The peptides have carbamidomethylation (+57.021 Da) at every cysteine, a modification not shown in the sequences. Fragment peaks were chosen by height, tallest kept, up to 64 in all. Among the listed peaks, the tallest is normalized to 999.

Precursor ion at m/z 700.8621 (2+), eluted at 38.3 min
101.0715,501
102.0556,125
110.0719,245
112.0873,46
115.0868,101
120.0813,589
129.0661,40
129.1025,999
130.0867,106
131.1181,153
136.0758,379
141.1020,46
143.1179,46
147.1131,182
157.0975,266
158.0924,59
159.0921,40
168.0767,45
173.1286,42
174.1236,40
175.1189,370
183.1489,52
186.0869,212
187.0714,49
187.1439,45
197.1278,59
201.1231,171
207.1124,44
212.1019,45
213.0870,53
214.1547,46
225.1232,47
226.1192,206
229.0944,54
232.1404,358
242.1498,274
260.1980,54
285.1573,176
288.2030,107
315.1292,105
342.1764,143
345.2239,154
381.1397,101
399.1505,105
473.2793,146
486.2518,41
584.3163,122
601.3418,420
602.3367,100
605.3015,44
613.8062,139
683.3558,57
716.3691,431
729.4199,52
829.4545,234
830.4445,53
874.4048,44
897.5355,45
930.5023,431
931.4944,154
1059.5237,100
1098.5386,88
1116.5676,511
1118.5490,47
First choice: (+43.01)-LQGETLDQQLGR [very high, 99%]
Mods: carbamylation on the N-terminus
Formula: C57H97N19O22
Error: +2.9 ppm
Precursor neutral mass: 1399.710 Da
What each peak is: 129.10 (a1); 1116.57 (y10); 101.07 (immonium Q); 716.37 (y6); 930.50 (y8); 601.34 (y5); 175.12 (y1); 232.14 (y2); 242.15 (QL internal); 157.10 (b1); 829.45 (y7); 186.09 (QG internal); 285.16 (b2); 345.22 (y3); 473.28 (y4); 342.18 (b3); 613.81 (y11-18^2); 102.06 (immonium E); 584.32 (y5-17); 315.13 (QGE internal); 158.09 (y1-17); 187.07 (GE internal); 112.09 (immonium R-17); 214.15 (QL-28 internal)

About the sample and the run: Taxonomy: Homo sapiens. Conditions of this sample: material: lung tissue; clinical group: lung squamous cell carcinoma tumor; method: label-free LC-MS/MS, Q Exactive, basic reversed-phase fractionation; fraction: bRPLC fraction 06. Protein cleavage by trypsin. Fragmentation by HCD.